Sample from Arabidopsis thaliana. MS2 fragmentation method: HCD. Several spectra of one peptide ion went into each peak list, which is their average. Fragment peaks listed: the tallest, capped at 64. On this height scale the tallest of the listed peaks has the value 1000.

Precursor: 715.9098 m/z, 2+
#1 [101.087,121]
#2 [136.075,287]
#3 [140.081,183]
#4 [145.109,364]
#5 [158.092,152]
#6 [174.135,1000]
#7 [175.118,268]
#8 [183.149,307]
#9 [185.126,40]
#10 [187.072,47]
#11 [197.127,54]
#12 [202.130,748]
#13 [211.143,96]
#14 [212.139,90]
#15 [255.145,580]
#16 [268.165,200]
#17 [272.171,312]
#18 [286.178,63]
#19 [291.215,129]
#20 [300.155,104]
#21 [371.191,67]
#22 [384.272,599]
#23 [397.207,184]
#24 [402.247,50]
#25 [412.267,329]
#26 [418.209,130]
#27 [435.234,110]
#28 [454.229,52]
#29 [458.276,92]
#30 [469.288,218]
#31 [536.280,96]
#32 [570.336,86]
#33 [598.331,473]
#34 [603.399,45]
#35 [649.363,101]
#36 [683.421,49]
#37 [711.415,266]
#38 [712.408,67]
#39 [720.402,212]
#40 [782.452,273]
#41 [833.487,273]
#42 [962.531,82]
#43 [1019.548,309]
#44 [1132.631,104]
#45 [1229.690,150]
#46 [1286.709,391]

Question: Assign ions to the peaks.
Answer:
175.118  y1 +R
272.171  y2 +P
435.234  y3 +Y
536.280  y4 +T
649.363  y5 +L
720.402  y6 +A
833.487  y7 +L
962.531  y8 +E
1019.548  y9 +G
1132.631  y10 +L
1229.690  y11 +P
202.130  b1 +[+144.1021]-G
412.267  b3 +PL
469.288  b4 +G
598.331  b5 +E
711.415  b6 +L
782.452  b7 +A
158.092  y1-NH3
255.145  y2-NH3
418.209  y3-NH3
174.135  a1
384.272  a3
570.336  a5
683.421  a6
183.149  PL-CO internal
185.126  LA internal
187.072  GE internal
211.143  PL internal
268.165  PLG internal
286.178  ALT internal
300.155  LGE internal
371.191  GELA internal
397.207  PLGE internal
136.075  imm(Y)
145.109  cleaved tag
712.408  b6 M+1

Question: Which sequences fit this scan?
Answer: [+144.1021]-GPLGELALTYPR
Probability correct: 99%

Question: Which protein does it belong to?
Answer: Large ribosomal subunit protein uL6c (RPL6, O23049), residues 70 to 81.